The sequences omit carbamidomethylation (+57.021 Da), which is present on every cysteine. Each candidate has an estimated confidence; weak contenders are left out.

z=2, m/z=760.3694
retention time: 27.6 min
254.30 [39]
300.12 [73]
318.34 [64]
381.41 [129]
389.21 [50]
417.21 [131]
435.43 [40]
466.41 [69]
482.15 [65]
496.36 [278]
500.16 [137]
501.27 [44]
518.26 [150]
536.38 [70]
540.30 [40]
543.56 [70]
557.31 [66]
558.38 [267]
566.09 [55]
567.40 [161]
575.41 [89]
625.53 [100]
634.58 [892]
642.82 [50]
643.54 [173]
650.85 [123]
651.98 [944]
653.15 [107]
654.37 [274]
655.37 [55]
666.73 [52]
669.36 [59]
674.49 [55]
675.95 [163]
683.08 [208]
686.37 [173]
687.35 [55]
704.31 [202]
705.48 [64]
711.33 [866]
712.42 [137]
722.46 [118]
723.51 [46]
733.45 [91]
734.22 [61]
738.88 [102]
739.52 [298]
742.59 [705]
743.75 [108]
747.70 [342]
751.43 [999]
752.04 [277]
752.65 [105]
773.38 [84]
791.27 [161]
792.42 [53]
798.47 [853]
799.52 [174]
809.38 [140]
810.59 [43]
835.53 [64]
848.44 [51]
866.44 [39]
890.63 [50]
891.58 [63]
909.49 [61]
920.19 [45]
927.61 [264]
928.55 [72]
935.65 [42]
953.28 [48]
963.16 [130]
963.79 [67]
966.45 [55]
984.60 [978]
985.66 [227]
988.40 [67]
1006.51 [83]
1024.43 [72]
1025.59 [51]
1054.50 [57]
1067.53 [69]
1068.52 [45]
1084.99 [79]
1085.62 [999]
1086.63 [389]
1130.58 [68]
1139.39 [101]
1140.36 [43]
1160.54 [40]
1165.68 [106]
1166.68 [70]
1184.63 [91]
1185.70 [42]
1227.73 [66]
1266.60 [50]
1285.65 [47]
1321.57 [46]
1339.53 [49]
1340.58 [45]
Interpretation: FSTVTGESGSADTVR[Label:13C(6)] [0.99]
Calculated mass: 1518.7257 Da; Bond coverage: 11 of 14; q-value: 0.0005
Annotated peaks:
b3-H2O: 318.34
y3: 381.41
b4-H2O: 417.21
b4: 435.43
y4: 496.36
b5-H2O: 518.26
b5: 536.38
y5: 567.40
b6-H2O: 575.41
y13-H2O++: 634.58
y13++: 643.54
y6: 654.37
y6 isotope: 655.37
b7-H2O: 704.31
b7-H2O isotope: 705.48
y7: 711.33
y7 isotope: 712.42
b7: 722.46
b7 isotope: 723.51
parent-H2O++: 751.43
y8: 798.47
y8 isotope: 799.52
b8: 809.38
b9-H2O: 848.44
b9: 866.44
y9-H2O: 909.49
y9: 927.61
y9 isotope: 928.55
y10-H2O: 966.45
y10: 984.60
y10 isotope: 985.66
b11-H2O: 1006.51
b11: 1024.43
b11 isotope: 1025.59
y11-H2O: 1067.53
y11: 1085.62
y11 isotope: 1086.63
y12: 1184.63
y12 isotope: 1185.70
y13: 1285.65
b14-H2O: 1321.57

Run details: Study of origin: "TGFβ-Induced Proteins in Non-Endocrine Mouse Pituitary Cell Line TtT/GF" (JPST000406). Organism of origin: Mus musculus. Recorded for this sample: strain: TtT/GF; material: cultured cells; silac mix: vehicle (light) and SB431542 TGFβ receptor I inhibitor (heavy); fraction: fraction 4. Digestion enzyme: trypsin. Acquired on LTQ Orbitrap. Low-resolution MS/MS; allow 0.5 m/z on fragment masses.